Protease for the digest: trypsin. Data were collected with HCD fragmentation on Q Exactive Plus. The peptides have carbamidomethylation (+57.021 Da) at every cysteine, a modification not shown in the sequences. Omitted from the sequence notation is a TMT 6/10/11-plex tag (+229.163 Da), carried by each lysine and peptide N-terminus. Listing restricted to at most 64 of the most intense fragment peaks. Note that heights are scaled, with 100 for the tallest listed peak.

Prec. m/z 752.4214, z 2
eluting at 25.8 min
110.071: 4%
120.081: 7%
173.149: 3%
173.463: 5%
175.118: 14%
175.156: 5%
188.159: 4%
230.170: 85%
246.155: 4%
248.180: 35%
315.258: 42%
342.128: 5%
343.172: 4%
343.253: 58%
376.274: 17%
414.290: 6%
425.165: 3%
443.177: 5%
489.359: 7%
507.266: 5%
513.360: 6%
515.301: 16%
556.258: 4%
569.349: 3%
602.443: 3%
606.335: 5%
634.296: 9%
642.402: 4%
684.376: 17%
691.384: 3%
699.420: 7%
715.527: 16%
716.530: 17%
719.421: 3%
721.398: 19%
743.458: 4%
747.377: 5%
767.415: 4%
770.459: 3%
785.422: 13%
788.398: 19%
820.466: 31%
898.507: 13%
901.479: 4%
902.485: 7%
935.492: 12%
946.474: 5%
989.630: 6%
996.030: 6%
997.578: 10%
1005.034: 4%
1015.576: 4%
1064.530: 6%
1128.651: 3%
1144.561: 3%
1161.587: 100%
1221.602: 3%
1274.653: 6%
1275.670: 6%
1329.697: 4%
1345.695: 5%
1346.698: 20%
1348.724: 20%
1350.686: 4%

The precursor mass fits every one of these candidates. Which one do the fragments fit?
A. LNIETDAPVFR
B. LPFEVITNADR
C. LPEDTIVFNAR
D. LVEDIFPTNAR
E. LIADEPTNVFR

Answer: C
b and y ions that find a matching peak: 4 for A, 4 for B, 15 for C, 4 for D and 4 for E.

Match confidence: almost certain, 99%
Matched peaks: 120.081: imm(F), 175.118: y1, 230.170: tag ion, 246.155: y2, 315.258: a1, 342.128: internal PED, 343.172: y3-17, 343.253: b1, 443.177: internal PEDT, 507.266: y4, 556.258: internal PEDTI, 569.349: b3, 606.335: y5, 684.376: b4, 719.421: y6, 767.415: b5-18, 785.422: b5, 820.466: y7, 898.507: b6, 935.492: y8, 997.578: b7, 1064.530: y9, 1144.561: y10-17, 1161.587: y10